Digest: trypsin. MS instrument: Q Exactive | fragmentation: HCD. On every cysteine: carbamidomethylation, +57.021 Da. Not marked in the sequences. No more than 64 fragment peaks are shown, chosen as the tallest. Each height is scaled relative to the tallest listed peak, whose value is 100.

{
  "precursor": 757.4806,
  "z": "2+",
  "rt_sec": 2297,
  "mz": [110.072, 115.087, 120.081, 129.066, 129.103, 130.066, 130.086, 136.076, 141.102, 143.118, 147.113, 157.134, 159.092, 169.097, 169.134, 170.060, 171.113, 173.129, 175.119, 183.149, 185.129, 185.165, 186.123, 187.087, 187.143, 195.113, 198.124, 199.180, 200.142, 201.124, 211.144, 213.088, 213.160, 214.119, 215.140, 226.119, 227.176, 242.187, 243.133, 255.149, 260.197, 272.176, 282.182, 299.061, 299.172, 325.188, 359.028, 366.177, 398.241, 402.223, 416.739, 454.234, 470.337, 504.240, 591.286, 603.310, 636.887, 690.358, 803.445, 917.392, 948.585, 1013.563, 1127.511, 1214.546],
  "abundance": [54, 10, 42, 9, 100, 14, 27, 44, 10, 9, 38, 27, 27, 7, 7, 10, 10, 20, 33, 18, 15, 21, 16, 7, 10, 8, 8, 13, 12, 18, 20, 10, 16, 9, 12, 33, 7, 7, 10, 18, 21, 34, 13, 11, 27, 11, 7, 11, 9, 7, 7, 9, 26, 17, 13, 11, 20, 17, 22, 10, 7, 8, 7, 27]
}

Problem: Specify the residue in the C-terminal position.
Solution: K, lysine.

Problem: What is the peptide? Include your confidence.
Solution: KLPQVEHVLPLLK
Estimated confidence: confident, 99%

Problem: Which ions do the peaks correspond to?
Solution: 110.072 = imm. H; 129.103 = y1-18; 130.086 = y1-17; 147.113 = y1; 242.187 = b2; 260.197 = y2; 416.739 = b7^2; 470.337 = y4; 636.887 = y11^2; 948.585 = y8

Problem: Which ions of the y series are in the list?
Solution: y1, y2, y4, y8 and y11.